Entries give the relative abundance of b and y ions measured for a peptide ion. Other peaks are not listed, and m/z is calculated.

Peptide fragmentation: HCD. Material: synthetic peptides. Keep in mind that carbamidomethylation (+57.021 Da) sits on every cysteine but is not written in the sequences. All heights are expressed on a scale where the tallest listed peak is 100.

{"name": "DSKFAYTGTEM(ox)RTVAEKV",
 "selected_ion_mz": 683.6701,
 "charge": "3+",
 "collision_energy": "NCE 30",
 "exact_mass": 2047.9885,
 "peakList": {"118.086": [9, "y1"],"203.066": [9, "b2"],"246.181": [62, "y2"],"331.161": [31, "b3"],"375.224": [18, "y3"],"446.261": [16, "y4"],"475.260": [9, "y8^2"],"478.230": [53, "b4"],"549.267": [33, "b5"],"618.816": [13, "y11^2"],"669.340": [49, "y12^2"],"712.330": [16, "b6"],"750.872": [44, "y13^2"],"752.840": [9, "b13^2"],"786.390": [82, "y14^2"],"802.375": [13, "b14^2"],"837.893": [16, "b15^2"],"859.925": [100, "y15^2"],"902.415": [29, "b16^2"],"923.972": [7, "y16^2"],"1236.625": [7, "y11"]}}

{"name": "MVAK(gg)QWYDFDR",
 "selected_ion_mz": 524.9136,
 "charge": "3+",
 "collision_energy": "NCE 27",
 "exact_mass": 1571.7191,
 "peakList": {"175.119": [15, "y1"],"231.116": [40, "b2"],"290.146": [7, "y2"],"302.153": [6, "b3"],"358.156": [6, "y5^2"],"429.718": [5, "b6^2"],"437.214": [37, "y3"],"451.196": [2, "y6^2"],"511.250": [2, "b7^2"],"544.291": [5, "b4"],"552.241": [100, "y4"],"636.294": [25, "y8^2"],"671.812": [80, "y9^2"],"715.305": [93, "y5"],"721.347": [22, "y10^2"],"858.429": [9, "b6"],"901.384": [57, "y6"],"1029.443": [45, "y7"]}}

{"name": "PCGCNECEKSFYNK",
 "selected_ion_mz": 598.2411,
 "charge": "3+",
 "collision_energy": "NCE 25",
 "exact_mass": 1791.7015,
 "peakList": {"258.091": [33, "b2"],"658.320": [17, "y5"],"768.316": [100, "y12^2"],"848.332": [100, "y13^2"]}}

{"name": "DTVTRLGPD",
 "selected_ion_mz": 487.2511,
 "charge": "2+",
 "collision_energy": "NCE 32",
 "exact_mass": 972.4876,
 "peakList": {"217.082": [28, "b2"],"231.098": [28, "y2"],"288.119": [11, "y3"],"316.150": [1, "b3"],"379.214": [6, "y7^2"],"401.203": [4, "y4"],"417.198": [1, "b4"],"420.732": [3, "b8^2"],"557.304": [14, "y5"],"573.299": [10, "b5"],"658.352": [100, "y6"],"686.383": [5, "b6"],"743.405": [12, "b7"],"757.420": [65, "y7"]}}

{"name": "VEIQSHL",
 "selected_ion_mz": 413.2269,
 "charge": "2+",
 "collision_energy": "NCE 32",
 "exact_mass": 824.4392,
 "peakList": {"132.102": [26, "y1"],"229.118": [82, "b2"],"269.161": [100, "y2"],"356.193": [88, "y3"],"484.251": [43, "y4"],"597.336": [80, "y5"],"726.378": [44, "y6"]}}

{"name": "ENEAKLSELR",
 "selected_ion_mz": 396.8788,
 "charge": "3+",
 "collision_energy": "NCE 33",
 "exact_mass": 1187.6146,
 "peakList": {"175.119": [29, "y1"],"244.093": [6, "b2"],"252.642": [2, "y4^2"],"288.203": [78, "y2"],"373.232": [14, "y6^2"],"408.751": [7, "y7^2"],"417.246": [34, "y3"],"473.272": [2, "y8^2"],"504.278": [100, "y4"],"530.293": [3, "y9^2"],"617.362": [67, "y5"],"745.457": [8, "y6"],"816.494": [4, "y7"]}}

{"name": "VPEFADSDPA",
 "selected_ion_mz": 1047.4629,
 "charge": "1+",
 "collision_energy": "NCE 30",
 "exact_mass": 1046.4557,
 "peakList": {"187.108": [44, "y2"],"197.128": [25, "b2"],"302.135": [6, "y3"],"326.171": [40, "b3"],"473.239": [30, "b4"],"544.277": [31, "b5"],"659.304": [48, "b6"],"746.336": [16, "b7"],"861.362": [100, "b8"],"948.395": [12, "y9"]}}

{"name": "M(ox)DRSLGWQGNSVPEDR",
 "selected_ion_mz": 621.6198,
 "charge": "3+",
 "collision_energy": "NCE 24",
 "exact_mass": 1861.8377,
 "peakList": {"175.119": [4, "y1"],"258.624": [17, "y4^2"],"290.146": [4, "y2"],"308.158": [2, "y5^2"],"408.696": [2, "y7^2"],"419.188": [2, "y3"],"431.697": [15, "b7^2"],"437.207": [2, "y8^2"],"495.727": [21, "b8^2"],"501.236": [4, "y9^2"],"506.203": [1, "b4"],"516.241": [100, "y4"],"524.237": [12, "b9^2"],"581.259": [8, "b10^2"],"594.276": [3, "y10^2"],"615.310": [19, "y5"],"619.287": [13, "b5"],"624.775": [22, "b11^2"],"674.309": [3, "b12^2"],"676.308": [16, "b6"],"702.342": [18, "y6"],"816.385": [10, "y7"],"862.388": [22, "b7"],"873.406": [36, "y8"],"990.446": [8, "b8"],"1001.465": [4, "y9"],"1047.468": [3, "b9"],"1248.543": [1, "b11"],"1347.611": [3, "b12"]}}

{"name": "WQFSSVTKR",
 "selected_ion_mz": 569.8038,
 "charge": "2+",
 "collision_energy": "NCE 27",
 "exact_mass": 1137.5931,
 "peakList": {"175.119": [7, "y1"],"303.214": [1, "y2"],"315.145": [34, "b2"],"404.262": [3, "y3"],"412.735": [4, "y7^2"],"462.214": [5, "b3"],"476.764": [11, "y8^2"],"503.330": [2, "y4"],"590.362": [7, "y5"],"677.394": [27, "y6"],"824.462": [100, "y7"],"952.521": [12, "y8"],"964.489": [3, "b8"]}}